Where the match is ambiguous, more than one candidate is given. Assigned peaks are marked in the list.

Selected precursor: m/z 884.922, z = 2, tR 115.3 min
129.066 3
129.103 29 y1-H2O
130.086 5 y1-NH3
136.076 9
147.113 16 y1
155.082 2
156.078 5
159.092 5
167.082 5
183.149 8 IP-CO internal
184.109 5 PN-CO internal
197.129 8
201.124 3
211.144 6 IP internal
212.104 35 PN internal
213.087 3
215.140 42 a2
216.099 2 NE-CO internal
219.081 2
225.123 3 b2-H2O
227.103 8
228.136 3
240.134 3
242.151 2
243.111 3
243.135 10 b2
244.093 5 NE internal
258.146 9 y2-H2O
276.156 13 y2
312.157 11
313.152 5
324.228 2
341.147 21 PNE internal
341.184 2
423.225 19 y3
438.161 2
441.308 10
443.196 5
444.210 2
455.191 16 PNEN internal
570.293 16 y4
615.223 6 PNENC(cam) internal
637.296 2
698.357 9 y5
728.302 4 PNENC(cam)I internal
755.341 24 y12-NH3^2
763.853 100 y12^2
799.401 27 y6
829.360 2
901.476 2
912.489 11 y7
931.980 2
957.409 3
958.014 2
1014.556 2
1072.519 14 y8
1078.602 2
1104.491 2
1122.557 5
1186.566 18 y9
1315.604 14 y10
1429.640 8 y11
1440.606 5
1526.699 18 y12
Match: EIPNENC(cam)ITQFFEK
Confidence: confident
Matched intensity: 79%; Bond coverage: 12 of 13; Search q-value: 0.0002; Observed mass: 1767.829 Da; Stretches of unproven order: E1-I2

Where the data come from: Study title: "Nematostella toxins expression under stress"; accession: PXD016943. The sample was obtained from Nematostella vectensis. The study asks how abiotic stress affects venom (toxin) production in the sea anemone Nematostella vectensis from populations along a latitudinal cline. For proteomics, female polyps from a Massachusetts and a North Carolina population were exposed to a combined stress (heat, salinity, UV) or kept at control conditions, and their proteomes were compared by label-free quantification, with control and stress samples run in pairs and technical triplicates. Sample details: material: whole polyps (3 females pooled); strain: North Carolina population; treatment: control (20 °C, normal conditions). Protease used: trypsin. The instrument was Q Exactive, and the fragmentation method was HCD.